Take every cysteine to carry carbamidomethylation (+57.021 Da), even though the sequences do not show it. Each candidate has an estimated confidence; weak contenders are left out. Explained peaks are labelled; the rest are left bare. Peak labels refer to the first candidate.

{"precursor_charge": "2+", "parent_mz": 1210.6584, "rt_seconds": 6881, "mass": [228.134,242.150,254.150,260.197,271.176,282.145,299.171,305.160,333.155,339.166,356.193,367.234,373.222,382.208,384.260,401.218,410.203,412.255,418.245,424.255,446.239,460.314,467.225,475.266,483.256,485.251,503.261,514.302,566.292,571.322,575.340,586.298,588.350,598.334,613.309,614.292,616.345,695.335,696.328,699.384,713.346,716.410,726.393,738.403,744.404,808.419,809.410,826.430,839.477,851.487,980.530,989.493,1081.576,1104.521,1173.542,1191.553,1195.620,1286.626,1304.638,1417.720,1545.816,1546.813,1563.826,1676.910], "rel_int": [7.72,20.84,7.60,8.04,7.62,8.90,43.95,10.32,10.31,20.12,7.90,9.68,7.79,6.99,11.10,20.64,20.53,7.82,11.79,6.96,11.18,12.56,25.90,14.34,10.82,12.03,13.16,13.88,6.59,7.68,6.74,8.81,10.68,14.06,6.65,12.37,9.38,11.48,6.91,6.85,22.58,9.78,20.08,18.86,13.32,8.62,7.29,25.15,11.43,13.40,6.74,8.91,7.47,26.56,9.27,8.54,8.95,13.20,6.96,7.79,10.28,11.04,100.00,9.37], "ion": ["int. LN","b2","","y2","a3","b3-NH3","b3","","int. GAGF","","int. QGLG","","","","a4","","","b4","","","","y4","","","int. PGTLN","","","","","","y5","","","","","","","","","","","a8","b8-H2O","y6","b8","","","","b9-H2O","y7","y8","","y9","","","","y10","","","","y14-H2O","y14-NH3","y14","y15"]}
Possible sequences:
1. LQGLGAGFIPGTLNTEIYDSIIK (high, 99%)
PTMs: none
Calculated monoisotopic mass: 2419.2999 Da
Protein: Cysteine synthase (cysK, P63870)
Neutral mass: 2419.302 Da
Order not fixed by the main ion series: L1-Q2, G5-F8, P10-L13, S20-I21, I22-K23

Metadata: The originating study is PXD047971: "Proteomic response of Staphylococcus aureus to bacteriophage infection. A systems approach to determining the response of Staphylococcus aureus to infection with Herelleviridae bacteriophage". In terms of species, the sample is from Staphylococcus aureus. The sample: strain: SA191REV (sequence type 239); material: cells; medium: LB. The proteins underwent trypsin digestion. MS/MS acquired on Q Exactive HF.